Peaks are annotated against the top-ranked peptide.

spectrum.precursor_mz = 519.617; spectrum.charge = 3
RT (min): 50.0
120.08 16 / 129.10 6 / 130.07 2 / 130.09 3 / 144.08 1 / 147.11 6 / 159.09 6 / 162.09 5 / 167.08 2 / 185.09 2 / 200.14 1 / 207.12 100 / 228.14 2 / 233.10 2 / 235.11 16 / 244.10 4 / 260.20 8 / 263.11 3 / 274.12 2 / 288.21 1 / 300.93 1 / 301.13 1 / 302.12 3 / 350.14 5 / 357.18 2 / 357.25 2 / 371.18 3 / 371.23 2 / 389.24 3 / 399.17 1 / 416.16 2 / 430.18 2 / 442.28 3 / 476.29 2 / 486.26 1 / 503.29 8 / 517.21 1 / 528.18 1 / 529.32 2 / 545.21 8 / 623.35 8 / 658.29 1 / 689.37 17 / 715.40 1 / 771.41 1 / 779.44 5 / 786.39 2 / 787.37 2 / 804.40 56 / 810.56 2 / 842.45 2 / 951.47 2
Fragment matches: 442.28 y4 | 529.32 y5 +S | 715.40 y6 +W | 771.41 b7 | 842.45 b8 +A | 159.09 imm. W
What it could be:
1. DRGIVTEAWSPLGR	0.90
Modifications: none; Chemical formula: C68H109N21O21; Theoretical neutral mass: 1555.8107 Da; Matched intensity: 5%; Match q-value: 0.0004; Protein match: Aldo/keto reductase (KII88_06155, A0AB35FZS0); Organism: Leuconostoc gelidum; Precursor neutral mass: 1555.829 Da
Probably mixed in: SFDWNELK/2 at m/z 519.75, with 147.11 y1 | 235.11 b2 | 260.20 y2 | 350.14 b3 | 389.24 y3 | 503.29 y4 | 689.37 y5 | 804.40 y6 | 951.47 y7

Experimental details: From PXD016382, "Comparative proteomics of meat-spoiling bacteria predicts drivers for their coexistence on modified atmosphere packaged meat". Sample details: material: bacterial cells; medium: meat simulation medium; time: exponential growth phase. The digest was prepared with trypsin. For these measurements the instrument was Q Exactive HF-X and fragmentation was done by HCD.